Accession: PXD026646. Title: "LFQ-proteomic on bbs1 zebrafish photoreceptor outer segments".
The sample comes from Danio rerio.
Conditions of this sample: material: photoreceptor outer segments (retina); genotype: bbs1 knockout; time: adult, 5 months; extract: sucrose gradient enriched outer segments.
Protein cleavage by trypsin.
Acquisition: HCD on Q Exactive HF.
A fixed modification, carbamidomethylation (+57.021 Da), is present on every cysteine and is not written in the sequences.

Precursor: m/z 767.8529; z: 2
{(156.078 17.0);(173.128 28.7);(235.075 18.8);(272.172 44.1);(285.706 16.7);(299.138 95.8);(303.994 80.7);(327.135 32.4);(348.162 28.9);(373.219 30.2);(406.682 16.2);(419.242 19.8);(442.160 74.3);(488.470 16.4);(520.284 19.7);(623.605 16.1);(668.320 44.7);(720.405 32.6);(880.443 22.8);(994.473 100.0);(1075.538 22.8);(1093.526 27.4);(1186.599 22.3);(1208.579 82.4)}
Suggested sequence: YYDVNCSLFTPR
Match probability: 99%
PTMs: only the fixed ones
Calculated mass: 1533.6922 Da
Precursor error: -0.6 ppm
Matched intensity: 64%
From protein: BTB/POZ domain-containing protein 17 isoform X1 (btbd17b, A0AB40E4N9)
Location: 342-353
Organism: Danio rerio
Labelled peaks:
| m/z | ion |
|---|---|
| 272.17 | y(2) +PR |
| 373.22 | y(3) +T |
| 520.28 | y(4) +F |
| 720.41 | y(6) +SL |
| 880.44 | y(7) +C |
| 994.47 | y(8) +N |
| 1093.53 | y(9) +V |
| 1208.58 | y(10) +D |
| 327.14 | b(2) +YY |
| 442.16 | b(3) +D |
| 1075.54 | y(9)-H2O |
| 299.14 | a(2) |